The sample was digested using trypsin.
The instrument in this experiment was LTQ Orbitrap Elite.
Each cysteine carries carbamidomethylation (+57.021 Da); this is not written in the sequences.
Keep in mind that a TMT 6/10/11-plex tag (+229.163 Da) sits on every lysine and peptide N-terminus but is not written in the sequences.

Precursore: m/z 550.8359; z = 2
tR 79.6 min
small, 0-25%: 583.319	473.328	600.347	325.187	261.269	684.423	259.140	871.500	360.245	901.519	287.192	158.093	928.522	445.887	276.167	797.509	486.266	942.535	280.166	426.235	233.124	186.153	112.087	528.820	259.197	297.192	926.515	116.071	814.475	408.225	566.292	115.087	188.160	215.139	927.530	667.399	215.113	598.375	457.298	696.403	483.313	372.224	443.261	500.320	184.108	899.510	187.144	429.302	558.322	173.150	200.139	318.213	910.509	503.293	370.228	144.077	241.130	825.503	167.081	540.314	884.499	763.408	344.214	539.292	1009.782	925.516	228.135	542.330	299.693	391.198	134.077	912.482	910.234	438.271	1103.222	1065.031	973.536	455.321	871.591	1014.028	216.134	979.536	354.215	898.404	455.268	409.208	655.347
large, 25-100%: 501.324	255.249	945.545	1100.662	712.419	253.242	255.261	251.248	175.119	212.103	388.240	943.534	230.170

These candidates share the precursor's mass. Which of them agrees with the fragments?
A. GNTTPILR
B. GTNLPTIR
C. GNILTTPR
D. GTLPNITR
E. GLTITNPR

Candidate D, GTLPNITR. b and y ions matched in the spectrum: 3 for A, 5 for B, 3 for C, 11 for D and 5 for E.

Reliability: secure, 99%
Matched peaks:
- b3, 501.324
- precursor, 1100.662
- b5, 712.419
- y1, 175.119
- b2, 388.240
- tag ion, 230.170
- y5-NH3, 583.319
- a3, 473.328
- y5, 600.347
- int LPN, 325.187
- a5, 684.423
- y2-NH3, 259.140
- a2, 360.245
- b1, 287.192
- y1-NH3, 158.093
- y2, 276.167
- a6, 797.509
- y4-NH3, 486.266
- int TLPN, 426.235
- imm R-NH3, 112.087
- a1, 259.197
- y7, 814.475
- b4, 598.375
- y6-NH3, 696.403
- b3-H2O, 483.313
- y3-NH3, 372.224
- y4, 503.293
- b2-H2O, 370.228
- b6, 825.503
- int LPNI, 438.271